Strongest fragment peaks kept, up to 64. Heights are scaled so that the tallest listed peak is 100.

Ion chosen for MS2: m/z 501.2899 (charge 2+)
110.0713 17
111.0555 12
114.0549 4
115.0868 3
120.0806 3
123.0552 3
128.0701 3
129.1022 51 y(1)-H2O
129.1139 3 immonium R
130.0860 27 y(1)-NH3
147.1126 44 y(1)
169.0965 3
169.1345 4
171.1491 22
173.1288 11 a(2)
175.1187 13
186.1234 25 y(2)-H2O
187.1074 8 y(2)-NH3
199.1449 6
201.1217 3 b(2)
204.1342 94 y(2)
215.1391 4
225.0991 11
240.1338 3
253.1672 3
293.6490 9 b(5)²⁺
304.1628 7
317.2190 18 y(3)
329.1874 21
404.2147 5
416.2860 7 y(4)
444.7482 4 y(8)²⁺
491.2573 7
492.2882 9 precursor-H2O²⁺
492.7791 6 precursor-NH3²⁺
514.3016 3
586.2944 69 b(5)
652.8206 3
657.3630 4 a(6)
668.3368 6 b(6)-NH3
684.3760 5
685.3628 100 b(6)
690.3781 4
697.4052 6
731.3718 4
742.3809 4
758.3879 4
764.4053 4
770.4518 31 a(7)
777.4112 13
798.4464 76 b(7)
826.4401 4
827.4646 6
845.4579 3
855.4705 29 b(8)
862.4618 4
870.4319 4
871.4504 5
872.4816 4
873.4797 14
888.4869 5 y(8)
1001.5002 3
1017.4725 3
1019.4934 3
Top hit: LSRNDVIGK (0.99)
Mods: none
Theoretical neutral mass: 1000.5665 Da
Mass error: -1.3 ppm
Cleavages seen: 6 of 8
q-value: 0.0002
Order not shown by the fragments: R3-D5

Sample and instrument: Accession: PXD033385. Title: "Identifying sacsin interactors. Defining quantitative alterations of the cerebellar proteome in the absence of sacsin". Organisms in this study: Homo sapiens and Mus musculus. The study asks what sacsin, the protein lost in the neurodegenerative ataxia ARSACS, does in neurons. Endogenous sacsin was immunoprecipitated from SH-SY5Y cells differentiated into neurons, with SACS knockout cells as the negative control, to find its interactors. Label-free proteomics compared cerebella of 5-month-old Sacs knockout and wild-type mice (3 each, each injected twice). The peptides result from digestion with trypsin. Fragmentation by HCD.